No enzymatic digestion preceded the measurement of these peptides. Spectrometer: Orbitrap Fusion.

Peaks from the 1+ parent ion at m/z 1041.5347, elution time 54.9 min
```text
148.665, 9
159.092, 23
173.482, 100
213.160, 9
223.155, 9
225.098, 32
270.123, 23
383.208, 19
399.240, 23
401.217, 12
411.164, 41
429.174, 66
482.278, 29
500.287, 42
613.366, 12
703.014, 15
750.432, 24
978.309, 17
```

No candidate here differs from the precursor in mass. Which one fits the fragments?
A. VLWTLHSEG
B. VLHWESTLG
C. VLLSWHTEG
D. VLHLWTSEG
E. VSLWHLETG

Select A (VLWTLHSEG).

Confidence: 0.99
Marked peaks: 429.17 y4; 500.29 b4; 411.16 y4-H2O; 225.10 int(HS); 482.28 b4-H2O; 750.43 b6; 399.24 b3; 159.09 imm W; 383.21 int(LWT-H2O); 613.37 b5; 401.22 int(LWT); 213.16 b2